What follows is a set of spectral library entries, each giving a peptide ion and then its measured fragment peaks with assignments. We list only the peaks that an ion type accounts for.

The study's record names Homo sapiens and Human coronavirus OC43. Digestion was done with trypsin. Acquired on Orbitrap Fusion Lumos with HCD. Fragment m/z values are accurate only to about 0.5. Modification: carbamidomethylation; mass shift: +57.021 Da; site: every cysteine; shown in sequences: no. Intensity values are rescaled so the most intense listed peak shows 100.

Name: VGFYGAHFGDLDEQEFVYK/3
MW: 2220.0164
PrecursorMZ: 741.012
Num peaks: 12
157.06 27 b2
293.19 43 y2-NH3
304.20 20 b3
310.26 45 y2
556.33 22 y4
685.28 28 y5
689.29 21 y17^3
814.09 100 y13^2
877.98 40 y15^2
942.36 28 y7
959.05 49 y16^2
1057.52 20 y8
Confidence in the match: 99%

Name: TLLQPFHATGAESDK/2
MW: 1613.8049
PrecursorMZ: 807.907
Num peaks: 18
147.09 3 y1
187.15 13 a2
215.19 19 b2
244.18 11 y2-H2O
262.06 4 y2
310.19 4 b3-H2O
328.17 9 b3
438.25 100 b4-H2O
458.25 5 y9^2
580.41 9 y11^2
606.15 30 y6
707.31 6 y7
778.33 8 y8
915.42 17 y9
916.38 5 y9+i
1159.57 30 y11
1160.55 12 y11+i
1270.61 5 y12-NH3
Confidence in the match: 99%

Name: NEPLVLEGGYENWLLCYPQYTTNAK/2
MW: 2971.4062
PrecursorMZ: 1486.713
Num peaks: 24
244.17 19 b2
324.22 10 b3-NH3
341.16 26 b3
433.25 15 y4
437.21 15 b4-NH3
454.15 25 b4
525.22 10 a5
534.14 31 y5
553.36 43 b5
554.32 12 b5+i
638.31 12 a6
666.19 20 b6
667.26 11 b6+i
697.22 17 y6
795.29 12 b7
904.33 10 y8-H2O
905.29 12 y8-NH3
922.31 100 y8
1072.49 10 b10
1085.40 38 y9
1086.39 29 y9+i
1228.54 9 y10-NH3
1245.54 34 y10
1358.60 26 y11
Confidence in the match: 99%

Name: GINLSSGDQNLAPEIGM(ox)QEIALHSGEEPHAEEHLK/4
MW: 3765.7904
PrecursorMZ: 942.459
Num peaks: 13
171.01 40 b2
285.17 44 b3
398.20 13 b4
485.31 15 b5
750.27 10 y13^2
866.74 100 y23^3
1129.68 30 y20^2
1170.46 19 b12
1186.24 11 y21^2
1267.33 42 b13
1268.16 26 b13+i
1299.07 44 y23^2
1334.90 33 y24^2
Confidence in the match: 90%